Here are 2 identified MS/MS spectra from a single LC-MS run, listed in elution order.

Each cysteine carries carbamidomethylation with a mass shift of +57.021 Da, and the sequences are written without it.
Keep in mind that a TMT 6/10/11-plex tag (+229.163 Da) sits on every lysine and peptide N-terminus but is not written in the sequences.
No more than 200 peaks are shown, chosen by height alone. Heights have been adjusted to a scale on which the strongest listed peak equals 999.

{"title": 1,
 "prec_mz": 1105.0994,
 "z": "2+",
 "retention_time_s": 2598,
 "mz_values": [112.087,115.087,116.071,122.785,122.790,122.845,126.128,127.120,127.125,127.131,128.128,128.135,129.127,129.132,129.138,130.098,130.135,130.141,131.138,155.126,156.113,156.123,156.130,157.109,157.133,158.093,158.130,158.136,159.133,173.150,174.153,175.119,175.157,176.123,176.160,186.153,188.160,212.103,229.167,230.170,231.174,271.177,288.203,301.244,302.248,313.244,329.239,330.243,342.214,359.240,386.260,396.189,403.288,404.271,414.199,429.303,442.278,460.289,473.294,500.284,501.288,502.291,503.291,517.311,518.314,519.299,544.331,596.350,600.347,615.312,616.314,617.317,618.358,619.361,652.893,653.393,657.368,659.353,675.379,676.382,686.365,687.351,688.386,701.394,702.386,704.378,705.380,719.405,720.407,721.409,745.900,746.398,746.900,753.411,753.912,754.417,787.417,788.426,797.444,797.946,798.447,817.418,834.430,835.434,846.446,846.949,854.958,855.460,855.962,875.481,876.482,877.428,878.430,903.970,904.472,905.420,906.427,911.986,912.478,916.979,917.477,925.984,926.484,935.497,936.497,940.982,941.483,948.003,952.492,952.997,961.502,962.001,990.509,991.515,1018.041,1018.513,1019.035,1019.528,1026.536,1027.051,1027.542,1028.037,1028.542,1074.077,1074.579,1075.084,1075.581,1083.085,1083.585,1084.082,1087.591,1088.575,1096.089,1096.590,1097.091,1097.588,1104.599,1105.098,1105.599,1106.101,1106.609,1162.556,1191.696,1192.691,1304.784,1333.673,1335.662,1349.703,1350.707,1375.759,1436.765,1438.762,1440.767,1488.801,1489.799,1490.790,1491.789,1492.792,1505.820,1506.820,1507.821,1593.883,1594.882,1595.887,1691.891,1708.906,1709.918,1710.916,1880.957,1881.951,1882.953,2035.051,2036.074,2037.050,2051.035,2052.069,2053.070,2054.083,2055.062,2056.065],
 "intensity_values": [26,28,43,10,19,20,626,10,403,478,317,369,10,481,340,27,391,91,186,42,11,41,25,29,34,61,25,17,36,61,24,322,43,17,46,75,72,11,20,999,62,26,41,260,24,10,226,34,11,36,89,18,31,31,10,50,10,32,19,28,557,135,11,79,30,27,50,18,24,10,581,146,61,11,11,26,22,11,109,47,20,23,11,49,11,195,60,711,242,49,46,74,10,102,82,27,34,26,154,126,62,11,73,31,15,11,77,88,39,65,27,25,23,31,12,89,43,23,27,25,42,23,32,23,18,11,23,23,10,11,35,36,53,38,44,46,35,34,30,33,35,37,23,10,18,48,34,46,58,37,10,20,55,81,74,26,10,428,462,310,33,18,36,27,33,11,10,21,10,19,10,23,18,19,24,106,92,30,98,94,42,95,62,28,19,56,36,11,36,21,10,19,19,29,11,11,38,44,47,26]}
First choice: VGDDAW(diox)IKDTTGTALR
Reliability: 0.90
Competing matches: none in contention
Peak assignments: 112.087 -> imm R-NH3, 126.128 -> tag reporter, 127.120 -> tag reporter, 127.125 -> tag reporter, 127.131 -> tag reporter, 128.128 -> tag reporter, 128.135 -> tag reporter, 129.127 -> tag reporter, 129.132 -> tag reporter, 129.138 -> tag reporter, 130.135 -> tag reporter, 130.141 -> tag reporter, 131.138 -> tag reporter, 157.109 -> y1-H2O, 158.093 -> y1-NH3, 175.119 -> y1, 176.123 -> y1 isotope, 230.170 -> tag ion, 231.174 -> tag ion isotope, 271.177 -> y2-NH3, 288.203 -> y2, 301.244 -> a1, 302.248 -> a1 isotope, 329.239 -> b1, 330.243 -> b1 isotope, 342.214 -> y3-NH3, 359.240 -> y3, 386.260 -> b2, 442.278 -> y4-H2O, 460.289 -> y4, 473.294 -> a3, 500.284 -> y5-NH3, 501.288 -> b3, 502.291 -> b3 isotope, 503.291 -> b3 2nd isotope, 517.311 -> y5, 518.314 -> y5 isotope, 596.350 -> y9 2+, 600.347 -> y6-H2O, 616.314 -> b4, 617.317 -> b4 isotope, 618.358 -> y6, 619.361 -> y6 isotope, 652.893 -> y10 2+, 659.353 -> a5, 687.351 -> b5, 688.386 -> b8 2+, 701.394 -> y7-H2O, 702.386 -> y7-NH3, 719.405 -> y7, 720.407 -> y7 isotope, 721.409 -> y7 2nd isotope, 745.900 -> b9 2+, 746.398 -> b9 2+ isotope, 746.900 -> b9 2+ 2nd isotope, 753.411 -> y11-NH3 2+, 753.912 -> y11-NH3 2+ isotope, 754.417 -> y11-NH3 2+ 2nd isotope, 787.417 -> b10-H2O 2+, 797.444 -> y12 2+, 797.946 -> y12 2+ isotope, 798.447 -> y12 2+ 2nd isotope, 834.430 -> y8, 835.434 -> y8 isotope, 846.446 -> y13-NH3 2+, 846.949 -> y13-NH3 2+ isotope, 854.958 -> y13 2+, 855.460 -> y13 2+ isotope, 855.962 -> y13 2+ 2nd isotope, 877.428 -> a6, 878.430 -> a6 isotope, 905.420 -> b6, 906.427 -> b6 isotope, 916.979 -> b13-H2O 2+, 917.477 -> b13-H2O 2+ isotope, 925.984 -> b13 2+, 926.484 -> b13 2+ isotope, 940.982 -> y15 2+, 941.483 -> y15 2+ isotope, 952.492 -> b14-H2O 2+, 952.997 -> b14-H2O 2+ isotope, 961.502 -> b14 2+, 962.001 -> b14 2+ isotope, 990.509 -> a7, 991.515 -> a7 isotope, 1018.041 -> b15 2+, 1018.513 -> b7, 1096.089 -> precursor-H2O 2+, 1096.590 -> precursor-NH3 2+, 1097.091 -> precursor-NH3 2+ isotope, 1097.588 -> precursor-NH3 2+ 2nd isotope, 1105.098 -> precursor 2+, 1105.599 -> precursor 2+ isotope, 1106.101 -> precursor 2+ 2nd isotope, 1106.609 -> precursor 2+ 3rd isotope, 1191.696 -> y9, 1192.691 -> y9 isotope, 1304.784 -> y10, 1375.759 -> b8, 1490.790 -> b9, 1491.789 -> b9 isotope, 1492.792 -> b9 2nd isotope, 1505.820 -> y11-NH3, 1506.820 -> y11-NH3 isotope, 1507.821 -> y11-NH3 2nd isotope, 1593.883 -> y12, 1594.882 -> y12 isotope, 1595.887 -> y12 2nd isotope, 1691.891 -> y13-NH3, 1708.906 -> y13, 1709.918 -> y13 isotope, 1710.916 -> y13 2nd isotope, 1880.957 -> y15, 1881.951 -> y15 isotope, 1882.953 -> y15 2nd isotope

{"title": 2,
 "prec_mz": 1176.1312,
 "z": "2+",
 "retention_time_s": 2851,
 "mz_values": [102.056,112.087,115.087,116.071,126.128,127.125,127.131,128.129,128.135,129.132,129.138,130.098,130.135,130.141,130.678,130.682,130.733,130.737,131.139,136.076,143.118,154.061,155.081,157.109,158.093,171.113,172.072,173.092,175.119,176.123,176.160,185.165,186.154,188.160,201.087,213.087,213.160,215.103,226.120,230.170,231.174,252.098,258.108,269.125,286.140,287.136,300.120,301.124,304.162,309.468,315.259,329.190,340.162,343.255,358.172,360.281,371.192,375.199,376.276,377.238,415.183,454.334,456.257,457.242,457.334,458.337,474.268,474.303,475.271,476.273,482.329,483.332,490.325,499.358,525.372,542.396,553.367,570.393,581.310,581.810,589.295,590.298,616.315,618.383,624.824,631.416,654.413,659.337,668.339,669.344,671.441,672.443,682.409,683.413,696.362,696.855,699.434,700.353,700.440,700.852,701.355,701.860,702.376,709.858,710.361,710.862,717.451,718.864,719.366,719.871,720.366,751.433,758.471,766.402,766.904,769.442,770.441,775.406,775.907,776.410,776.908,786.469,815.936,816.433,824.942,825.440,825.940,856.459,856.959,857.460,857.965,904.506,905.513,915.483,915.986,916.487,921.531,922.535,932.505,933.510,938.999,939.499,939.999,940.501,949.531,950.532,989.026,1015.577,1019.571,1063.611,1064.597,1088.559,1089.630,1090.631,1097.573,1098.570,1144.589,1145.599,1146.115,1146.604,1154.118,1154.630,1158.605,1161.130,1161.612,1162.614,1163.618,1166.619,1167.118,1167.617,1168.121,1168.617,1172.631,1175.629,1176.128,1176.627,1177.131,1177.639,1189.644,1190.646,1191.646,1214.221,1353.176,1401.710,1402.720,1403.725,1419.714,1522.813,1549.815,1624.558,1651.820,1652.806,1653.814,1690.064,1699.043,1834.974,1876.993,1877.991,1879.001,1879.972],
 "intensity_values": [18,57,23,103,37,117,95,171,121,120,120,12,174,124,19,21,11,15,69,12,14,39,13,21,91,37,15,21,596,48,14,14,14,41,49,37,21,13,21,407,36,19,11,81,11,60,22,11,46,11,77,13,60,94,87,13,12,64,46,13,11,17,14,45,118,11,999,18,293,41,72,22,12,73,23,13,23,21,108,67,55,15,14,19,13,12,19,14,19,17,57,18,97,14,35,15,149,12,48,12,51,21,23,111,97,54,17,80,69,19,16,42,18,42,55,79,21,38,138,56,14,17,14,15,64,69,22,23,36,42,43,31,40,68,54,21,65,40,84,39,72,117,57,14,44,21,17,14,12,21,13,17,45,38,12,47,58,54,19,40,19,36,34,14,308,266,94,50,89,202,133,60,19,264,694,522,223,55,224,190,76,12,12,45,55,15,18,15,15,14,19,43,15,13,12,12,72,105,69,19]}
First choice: IRAESYPDSSTLVIDVAER as its M+1 isotope
Reliability: 0.99
Competing matches: none in contention
Peak assignments: 102.056 -> imm E, 112.087 -> imm R-NH3, 126.128 -> tag reporter, 127.125 -> tag reporter, 127.131 -> tag reporter, 128.129 -> tag reporter, 128.135 -> tag reporter, 129.132 -> tag reporter, 129.138 -> tag reporter, 130.135 -> tag reporter, 130.141 -> tag reporter, 131.139 -> tag reporter, 136.076 -> imm Y, 143.118 -> internal VA-CO, 157.109 -> y1-H2O, 158.093 -> y1-NH3, 171.113 -> internal VA, 173.092 -> internal AE-CO, 175.119 -> y1, 176.123 -> y1 isotope, 185.165 -> internal LV-CO, 201.087 -> internal AE, 213.087 -> internal PD, 213.160 -> internal LV, 215.103 -> internal DV, 230.170 -> tag ion, 231.174 -> tag ion isotope, 286.140 -> internal DVA, 287.136 -> y2-NH3, 300.120 -> internal PDS, 304.162 -> y2, 315.259 -> a1, 343.255 -> b1, 358.172 -> y3-NH3, 375.199 -> y3, 415.183 -> internal DVAE, 456.257 -> y4-H2O, 457.242 -> y4-NH3, 474.268 -> y4, 475.271 -> y4 isotope, 476.273 -> y4 2nd isotope, 482.329 -> b2-NH3, 483.332 -> b2-NH3 isotope, 499.358 -> b2, 542.396 -> a3, 553.367 -> b3-NH3, 570.393 -> b3, 589.295 -> y5, 590.298 -> y5 isotope, 616.315 -> b9-NH3 2+, 624.824 -> b9 2+, 659.337 -> b10-H2O 2+, 668.339 -> b10 2+, 671.441 -> a4, 672.443 -> a4 isotope, 682.409 -> b4-NH3, 683.413 -> b4-NH3 isotope, 699.434 -> b4, 700.440 -> b4 isotope, 702.376 -> y6, 709.858 -> b11-H2O 2+, 710.361 -> b11-H2O 2+ isotope, 710.862 -> b11-H2O 2+ 2nd isotope, 718.864 -> b11 2+, 719.366 -> b11 2+ isotope, 719.871 -> b11 2+ 2nd isotope, 720.366 -> b11 2+ 3rd isotope, 758.471 -> a5, 766.402 -> b12-H2O 2+, 766.904 -> b12-H2O 2+ isotope, 769.442 -> b5-NH3, 770.441 -> b5-NH3 isotope, 775.406 -> b12 2+, 775.907 -> b12 2+ isotope, 776.410 -> b12 2+ 2nd isotope, 776.908 -> b12 2+ 3rd isotope, 786.469 -> b5, 815.936 -> b13-H2O 2+, 816.433 -> b13-H2O 2+ isotope, 824.942 -> b13 2+, 825.440 -> b13 2+ isotope, 825.940 -> b13 2+ 2nd isotope, 921.531 -> a6, 922.535 -> a6 isotope, 932.505 -> b6-NH3, 933.510 -> b6-NH3 isotope, 938.999 -> b15 2+, 939.499 -> b15 2+ isotope, 939.999 -> b15 2+ 2nd isotope, 940.501 -> b15 2+ 3rd isotope, 949.531 -> b6, 950.532 -> b6 isotope, 1015.577 -> y9, 1144.589 -> b8-NH3, 1145.599 -> b8-NH3 isotope, 1146.604 -> b8-NH3 2nd isotope, 1161.612 -> b8, 1162.614 -> b8 isotope, 1163.618 -> b8 2nd isotope, 1166.619 -> precursor-H2O 2+, 1167.118 -> precursor-NH3 2+, 1167.617 -> precursor-NH3 2+ isotope, 1168.121 -> precursor-NH3 2+ 2nd isotope, 1168.617 -> precursor-NH3 2+ 3rd isotope, 1175.629 -> precursor 2+, 1176.128 -> precursor 2+ isotope, 1176.627 -> precursor 2+ 2nd isotope, 1177.131 -> precursor 2+ 3rd isotope, 1189.644 -> y11, 1190.646 -> y11 isotope, 1191.646 -> y11 2nd isotope, 1549.815 -> b12, 1651.820 -> y15, 1876.993 -> b15, 1877.991 -> b15 isotope, 1879.001 -> b15 2nd isotope

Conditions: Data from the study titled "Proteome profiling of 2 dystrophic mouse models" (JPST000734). Organism(s): Mus musculus. The sample: strain: C57BL/6 background; material: tibialis anterior muscle; health: mixed: healthy and Duchenne muscular dystrophy models; time: 16 weeks of age; multiplexed genotypes: wild type, mdx, mdx52 (3 mice each); fraction: IEF fraction 35. The proteins underwent trypsin digestion. Fragmentation by HCD; spectra measured on Q Exactive.